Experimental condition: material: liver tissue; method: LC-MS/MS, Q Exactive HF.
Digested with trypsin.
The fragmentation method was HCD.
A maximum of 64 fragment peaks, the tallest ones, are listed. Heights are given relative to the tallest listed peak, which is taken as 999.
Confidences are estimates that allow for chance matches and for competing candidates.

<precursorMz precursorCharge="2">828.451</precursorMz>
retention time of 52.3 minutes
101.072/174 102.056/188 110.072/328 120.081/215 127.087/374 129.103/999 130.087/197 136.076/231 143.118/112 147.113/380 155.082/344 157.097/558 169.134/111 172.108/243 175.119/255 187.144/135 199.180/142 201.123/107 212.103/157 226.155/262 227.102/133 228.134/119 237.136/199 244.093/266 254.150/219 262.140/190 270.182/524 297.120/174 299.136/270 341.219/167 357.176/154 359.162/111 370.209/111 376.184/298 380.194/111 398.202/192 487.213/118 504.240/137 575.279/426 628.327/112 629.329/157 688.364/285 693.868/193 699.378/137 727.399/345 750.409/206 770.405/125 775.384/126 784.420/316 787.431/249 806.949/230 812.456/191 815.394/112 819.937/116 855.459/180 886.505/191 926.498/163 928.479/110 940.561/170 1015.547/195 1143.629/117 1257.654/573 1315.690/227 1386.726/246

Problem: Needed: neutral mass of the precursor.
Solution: Applying (m/z − 1.00728) × 2 yields 1654.887 Da.

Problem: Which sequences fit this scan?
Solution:
  [+43.0058]-IIAGDKEVVIAQNDK [99%]

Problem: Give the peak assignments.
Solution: immonium Q (101.072), immonium E (102.056), a(1) (129.103), y(1)-NH3 (130.087), y(1) (147.113), b(1) (157.097), int(AGD) (244.093), y(2) (262.140), b(2) (270.182), b(3) (341.219), int(IAGD) (357.176), y(3) (376.184), y(4)-NH3 (487.213), y(4) (504.240), y(5) (575.279), y(6) (688.364), y(13)^2 (693.868), y(14)^2 (750.409), b(7) (770.405), y(7) (787.431), parent-NH3^2 (819.937), y(8) (886.505), y(9) (1015.547), y(12) (1315.690), y(13) (1386.726)